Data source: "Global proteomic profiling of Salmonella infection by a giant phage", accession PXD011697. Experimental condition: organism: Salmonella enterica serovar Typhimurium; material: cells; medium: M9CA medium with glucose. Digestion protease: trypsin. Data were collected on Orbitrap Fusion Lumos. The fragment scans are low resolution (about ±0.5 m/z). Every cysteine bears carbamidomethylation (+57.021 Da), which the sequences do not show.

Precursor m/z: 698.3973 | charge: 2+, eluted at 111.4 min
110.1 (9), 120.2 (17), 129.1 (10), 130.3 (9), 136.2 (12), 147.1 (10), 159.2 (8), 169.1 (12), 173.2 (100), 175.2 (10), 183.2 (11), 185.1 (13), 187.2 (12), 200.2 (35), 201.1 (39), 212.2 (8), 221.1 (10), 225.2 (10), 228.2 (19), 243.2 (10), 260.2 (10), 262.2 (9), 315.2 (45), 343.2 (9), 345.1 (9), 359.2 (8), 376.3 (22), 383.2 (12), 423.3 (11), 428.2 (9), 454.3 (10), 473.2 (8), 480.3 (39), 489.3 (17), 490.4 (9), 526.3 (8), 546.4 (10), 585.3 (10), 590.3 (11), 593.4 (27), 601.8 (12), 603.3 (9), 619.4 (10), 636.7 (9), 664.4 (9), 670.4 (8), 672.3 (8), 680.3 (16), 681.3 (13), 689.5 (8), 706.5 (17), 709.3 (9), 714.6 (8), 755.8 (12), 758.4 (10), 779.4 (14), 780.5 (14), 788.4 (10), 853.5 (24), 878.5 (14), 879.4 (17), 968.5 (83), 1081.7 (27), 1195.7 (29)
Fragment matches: 147.1: y1 +K; 260.2: y2 +L; 423.3: y3 +Y; 480.3: y4 +G; 593.4: y5 +L; 706.5: y6 +L; 853.5: y7 +F; 968.5: y8 +D; 1081.7: y9 +I; 1195.7: y10 +N; 201.1: b2 +SL; 315.2: b3 +N; 428.2: b4 +I; 129.1: y1-H2O; 183.2: b2-H2O; 526.3: b5-NH3; 672.3: b6-H2O; 173.2: a2; 120.2: F immonium; 136.2: Y immonium
Best hit: SLNIDFLLGYLK [99%]
PTMs: none
Molecular formula: C67H106N14O18
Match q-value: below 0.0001
Precursor neutral mass: 1394.780 Da